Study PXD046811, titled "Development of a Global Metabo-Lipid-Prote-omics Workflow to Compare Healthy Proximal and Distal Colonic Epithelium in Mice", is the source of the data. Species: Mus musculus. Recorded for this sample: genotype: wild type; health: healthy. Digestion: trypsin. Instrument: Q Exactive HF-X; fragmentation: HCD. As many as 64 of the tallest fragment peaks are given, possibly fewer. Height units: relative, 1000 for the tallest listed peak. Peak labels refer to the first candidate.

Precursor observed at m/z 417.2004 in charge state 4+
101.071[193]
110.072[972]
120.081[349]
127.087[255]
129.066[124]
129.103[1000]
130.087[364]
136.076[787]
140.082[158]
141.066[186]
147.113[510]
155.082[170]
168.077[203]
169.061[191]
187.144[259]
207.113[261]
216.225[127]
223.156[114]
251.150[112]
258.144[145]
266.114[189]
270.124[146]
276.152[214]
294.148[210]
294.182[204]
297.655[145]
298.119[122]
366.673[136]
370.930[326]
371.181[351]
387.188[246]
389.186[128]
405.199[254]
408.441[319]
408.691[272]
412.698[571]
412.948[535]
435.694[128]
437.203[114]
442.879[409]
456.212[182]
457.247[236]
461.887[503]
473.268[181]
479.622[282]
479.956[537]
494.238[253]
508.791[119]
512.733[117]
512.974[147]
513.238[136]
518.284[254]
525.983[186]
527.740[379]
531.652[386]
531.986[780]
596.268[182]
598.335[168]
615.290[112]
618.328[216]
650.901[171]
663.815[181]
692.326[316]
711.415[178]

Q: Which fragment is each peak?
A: 147.113 is y1 +K | 294.182 is y2 +F | 457.247 is y3 +Y | 297.655 is y4++ +H | 615.290 is y9++ | 663.815 is y10++ +P | 442.879 is y10+++ | 692.326 is y11++ +G | 461.887 is y11+++ | 494.238 is y12+++ +P | 370.930 is y12++++ | 129.103 is y1-H2O | 130.087 is y1-NH3 | 168.077 is b2-H2O | 169.061 is b2-NH3 | 266.114 is b3-NH3 | 389.186 is b8-H2O++ | 527.740 is b10-H2O++ | 596.268 is b11-H2O++ | 101.071 is a1 | 412.698 is parent-H2O++++ | 412.948 is parent-NH3++++ | 127.087 is GP-CO internal | 155.082 is GP internal | 110.072 is H immonium | 120.081 is F immonium | 136.076 is Y immonium | 371.181 is y12++++ iso1

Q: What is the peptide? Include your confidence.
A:
1. QGPGPSRDYNHYFK, probability 0.99